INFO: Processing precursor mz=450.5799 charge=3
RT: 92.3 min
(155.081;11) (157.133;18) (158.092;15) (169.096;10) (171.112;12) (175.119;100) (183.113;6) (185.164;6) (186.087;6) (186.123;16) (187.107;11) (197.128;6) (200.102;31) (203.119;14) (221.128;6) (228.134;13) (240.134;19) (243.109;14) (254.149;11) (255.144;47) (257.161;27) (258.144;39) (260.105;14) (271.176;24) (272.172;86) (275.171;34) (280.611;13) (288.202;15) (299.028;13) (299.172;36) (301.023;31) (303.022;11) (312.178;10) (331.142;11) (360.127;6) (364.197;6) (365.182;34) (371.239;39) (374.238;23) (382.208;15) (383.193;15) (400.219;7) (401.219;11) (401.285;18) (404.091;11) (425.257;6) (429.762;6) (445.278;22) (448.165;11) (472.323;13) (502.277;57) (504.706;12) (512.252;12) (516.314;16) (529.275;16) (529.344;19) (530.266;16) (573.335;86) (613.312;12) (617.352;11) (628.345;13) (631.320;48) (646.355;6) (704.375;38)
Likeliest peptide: QGLTFVMGAAVQK
Conf.: confident, 99%
Formula: C60H100N16O17S; Monoisotopic mass: 1348.7173 Da; Explained intensity: 37%; Bonds covered: 9 of 12; Protein match: Dihydrolipoyl dehydrogenase (lpdA, Q5LXD1); Species: Ruegeria pomeroyi; Precursor neutral mass: 1348.718 Da
Marked peaks: a2+ = 158.092; b2+ = 186.087; internal-GAA = 200.102; y2-H2O+ = 257.161; y2-NH3+ = 258.144; internal-MGA = 260.105; a3+ = 271.176; y2+ = 275.171; b3+ = 299.172; internal-MGAA = 331.142; y3+ = 374.238; b4-H2O+ = 382.208; b4-NH3+ = 383.193; b4+ = 400.219; y4+ = 445.278; y5+ = 516.314; b5-H2O+ = 529.275; y6+ = 573.335; b6-H2O+ = 628.345; b6+ = 646.355; y7+ = 704.375

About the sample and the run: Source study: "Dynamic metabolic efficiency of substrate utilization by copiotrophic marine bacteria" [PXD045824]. The study's record names Alteromonas macleodii and Ruegeria pomeroyi DSS-3. Sample conditions: strain: DSS-3; material: cells; medium: acetate. The protease here was trypsin. The peptides were measured on Orbitrap Fusion.